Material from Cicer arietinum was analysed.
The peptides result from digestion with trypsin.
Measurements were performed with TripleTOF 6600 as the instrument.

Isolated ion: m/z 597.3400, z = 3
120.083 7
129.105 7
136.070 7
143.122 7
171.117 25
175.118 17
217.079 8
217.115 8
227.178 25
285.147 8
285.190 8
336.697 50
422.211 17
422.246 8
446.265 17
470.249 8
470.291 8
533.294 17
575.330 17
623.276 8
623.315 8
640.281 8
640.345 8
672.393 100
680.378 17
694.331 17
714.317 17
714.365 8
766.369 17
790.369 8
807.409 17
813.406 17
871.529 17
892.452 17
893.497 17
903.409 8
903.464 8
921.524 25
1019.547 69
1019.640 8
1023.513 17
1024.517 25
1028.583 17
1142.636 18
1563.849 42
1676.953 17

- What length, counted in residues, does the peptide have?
  It has 18 residues.

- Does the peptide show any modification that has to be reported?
  None to report.

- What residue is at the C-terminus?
  Arginine (R).

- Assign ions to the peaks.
  - 175.118: y1 +R
- 575.330: y5
- 672.393: y6 +P
- 336.697: y6 2+
- 1028.583: y10
- 1142.636: y11 +N
- 640.345: y12 2+ +H
- 1563.849: y16
- 1676.953: y17 +L
- 227.178: b2 +LL
- 1019.547: b11
- 903.464: b10-NH3
- 422.211: GLHN internal

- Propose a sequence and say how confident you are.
  LLGGGLHNSAVVPGMVLR
Conf.: 99%
Next best: -

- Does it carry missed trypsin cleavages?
  None were missed.

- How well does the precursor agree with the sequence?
  Against the calculated m/z of 597.3417, the error is -2.8 ppm.

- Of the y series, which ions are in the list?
  y1, y5, y6, y10, y11, y12, y16 and y17.